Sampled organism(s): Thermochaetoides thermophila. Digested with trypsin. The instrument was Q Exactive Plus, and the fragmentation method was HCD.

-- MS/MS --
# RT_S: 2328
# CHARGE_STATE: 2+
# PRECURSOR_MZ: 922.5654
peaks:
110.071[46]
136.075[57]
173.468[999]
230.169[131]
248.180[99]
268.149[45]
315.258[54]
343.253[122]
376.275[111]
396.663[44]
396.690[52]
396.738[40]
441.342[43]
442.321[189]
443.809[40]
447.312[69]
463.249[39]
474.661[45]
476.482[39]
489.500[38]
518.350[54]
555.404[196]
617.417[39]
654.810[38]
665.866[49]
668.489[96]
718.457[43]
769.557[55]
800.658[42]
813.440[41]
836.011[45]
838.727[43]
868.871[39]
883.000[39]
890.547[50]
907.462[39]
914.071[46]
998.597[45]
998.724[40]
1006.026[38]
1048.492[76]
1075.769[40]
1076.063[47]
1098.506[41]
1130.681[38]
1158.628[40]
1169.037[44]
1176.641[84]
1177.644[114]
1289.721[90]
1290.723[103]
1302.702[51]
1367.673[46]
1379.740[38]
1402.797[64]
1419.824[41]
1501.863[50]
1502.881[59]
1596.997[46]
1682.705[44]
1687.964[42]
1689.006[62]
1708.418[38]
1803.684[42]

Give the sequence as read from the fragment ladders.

The neutral mass calculated from the precursor m/z 922.5654 and charge 2+ is 1843.116 Da.

y ions in order from the C-terminus, measured from water plus a proton (19.018):
y1 376.275: +357.257 = K(+229.16)
y2 447.312: +71.037 = A
y3 518.350: +71.038 = A
y4 617.417: +99.067 = V
y5 718.457: +101.040 = T
y7 890.547: +172.090 = possibly A + T (order not shown)
y 1176.641: +286.094 = a stretch that the mass alone does not identify
y 1289.721: +113.080 = L/I
y 1402.797: +113.076 = L/I
y 1501.863: +99.066 = V
Interval from the last y ion to the full peptide (MH+): 342.26 = L/I with the terminal +229.16

b fragments, read from the N-terminus, starting with one proton (1.007):
b1 343.253: +342.246 = L/I with the terminal +229.16
b2 442.321: +99.068 = V
b3 555.404: +113.083 = L/I
b4 668.489: +113.085 = L/I

Sequence with mass gaps: [TMT6plex]-LVLL<gap 286.094><gap 172.090>TVAAK[TMT6plex]. Any L could be I.

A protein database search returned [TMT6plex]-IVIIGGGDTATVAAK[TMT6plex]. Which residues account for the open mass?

GGGD accounts for the 286.094 gap (calc. 286.091).
TA accounts for the 172.090 gap (calc. 172.085).
The whole peptide comes to 1843.118 Da, against 1843.116 measured.

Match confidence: almost certain
Peak annotations: tag ion (230.169); a1 (315.258); b1 (343.253); y1 (376.275); b2 (442.321); y2 (447.312); y3 (518.350); b3 (555.404); y4 (617.417); b4 (668.489); y5 (718.457); y7 (890.547); y11-H2O (1158.628); y11 (1176.641); y11+i (1177.644); y12 (1289.721); y12+i (1290.723); y13 (1402.797); y14 (1501.863)